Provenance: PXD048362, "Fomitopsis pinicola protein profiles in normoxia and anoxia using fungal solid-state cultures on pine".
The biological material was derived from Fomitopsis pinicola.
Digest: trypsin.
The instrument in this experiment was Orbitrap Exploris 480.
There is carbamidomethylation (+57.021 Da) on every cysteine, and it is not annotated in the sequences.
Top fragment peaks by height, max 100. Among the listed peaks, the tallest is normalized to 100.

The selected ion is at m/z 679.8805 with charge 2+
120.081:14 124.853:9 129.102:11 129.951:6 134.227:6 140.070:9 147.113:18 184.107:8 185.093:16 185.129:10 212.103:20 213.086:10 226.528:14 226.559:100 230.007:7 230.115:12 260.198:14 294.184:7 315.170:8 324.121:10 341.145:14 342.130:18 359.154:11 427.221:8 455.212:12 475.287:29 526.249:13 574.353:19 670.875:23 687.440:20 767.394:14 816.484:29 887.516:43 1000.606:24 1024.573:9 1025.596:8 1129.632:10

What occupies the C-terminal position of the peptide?
The residue is lysine (K).

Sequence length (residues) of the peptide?
12 residues.

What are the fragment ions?
mz,ion
147.113,y1 +K
260.198,y2 +I
475.287,y4 +SQ
574.353,y5 +V
687.440,y6 +L
816.484,y7 +E
887.516,y8 +A
1000.606,y9 +L
1129.632,y10 +E
230.115,b2 +QT
359.154,b3 +E
129.102,y1-H2O
212.103,b2-H2O
213.086,b2-NH3
341.145,b3-H2O
342.130,b3-NH3
455.212,b4-NH3
526.249,b5-NH3
767.394,b7-H2O
670.875,p-H2O^2
185.129,int. LA

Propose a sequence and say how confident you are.
QTELAELVSQIK (confidence 99%)

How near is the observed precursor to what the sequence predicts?
theoretical_mz=679.8799; error=+0.8 ppm.

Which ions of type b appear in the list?
b2 and b3.